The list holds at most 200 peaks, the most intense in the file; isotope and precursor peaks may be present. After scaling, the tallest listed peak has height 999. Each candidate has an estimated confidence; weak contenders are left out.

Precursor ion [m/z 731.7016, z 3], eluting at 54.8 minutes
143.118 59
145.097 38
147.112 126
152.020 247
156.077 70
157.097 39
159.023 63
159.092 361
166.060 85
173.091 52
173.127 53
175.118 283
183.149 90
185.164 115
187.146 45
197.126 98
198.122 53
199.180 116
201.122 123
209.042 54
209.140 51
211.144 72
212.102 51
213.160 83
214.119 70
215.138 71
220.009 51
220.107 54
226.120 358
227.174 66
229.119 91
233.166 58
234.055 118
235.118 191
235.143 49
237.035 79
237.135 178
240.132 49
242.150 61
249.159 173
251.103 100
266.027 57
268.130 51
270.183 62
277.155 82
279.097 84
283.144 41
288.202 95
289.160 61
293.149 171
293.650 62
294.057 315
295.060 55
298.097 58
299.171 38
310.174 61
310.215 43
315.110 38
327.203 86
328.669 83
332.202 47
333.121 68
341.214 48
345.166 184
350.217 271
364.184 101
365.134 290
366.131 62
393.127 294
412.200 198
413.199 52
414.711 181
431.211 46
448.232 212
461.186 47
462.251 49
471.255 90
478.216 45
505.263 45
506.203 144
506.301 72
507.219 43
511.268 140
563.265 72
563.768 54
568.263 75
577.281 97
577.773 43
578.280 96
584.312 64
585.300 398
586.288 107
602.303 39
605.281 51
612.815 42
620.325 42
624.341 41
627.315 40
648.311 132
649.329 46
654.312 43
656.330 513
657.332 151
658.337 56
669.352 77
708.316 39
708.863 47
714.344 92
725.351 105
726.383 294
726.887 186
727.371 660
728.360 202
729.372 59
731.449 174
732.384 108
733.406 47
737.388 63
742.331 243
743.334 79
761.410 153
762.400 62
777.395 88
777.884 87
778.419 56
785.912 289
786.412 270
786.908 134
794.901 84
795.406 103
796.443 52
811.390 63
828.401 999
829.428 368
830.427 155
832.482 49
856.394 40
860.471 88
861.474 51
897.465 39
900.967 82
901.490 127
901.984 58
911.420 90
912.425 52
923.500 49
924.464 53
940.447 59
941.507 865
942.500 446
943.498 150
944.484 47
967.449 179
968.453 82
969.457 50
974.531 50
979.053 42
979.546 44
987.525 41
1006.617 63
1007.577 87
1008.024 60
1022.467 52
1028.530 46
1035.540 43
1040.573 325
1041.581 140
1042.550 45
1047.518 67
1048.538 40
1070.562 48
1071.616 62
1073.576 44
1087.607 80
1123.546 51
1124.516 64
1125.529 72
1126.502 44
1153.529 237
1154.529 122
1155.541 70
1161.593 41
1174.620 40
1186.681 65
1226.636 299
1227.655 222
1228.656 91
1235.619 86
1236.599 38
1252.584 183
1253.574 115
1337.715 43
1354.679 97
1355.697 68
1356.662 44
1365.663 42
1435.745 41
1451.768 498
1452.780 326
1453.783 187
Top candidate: unknown

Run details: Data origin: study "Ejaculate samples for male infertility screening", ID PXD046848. The biological source of the sample is Homo sapiens. Sample details: material: seminal plasma; clinical group: healthy normozoospermic fertile. The proteins had been digested by trypsin. Instrument for these spectra: Q Exactive HF.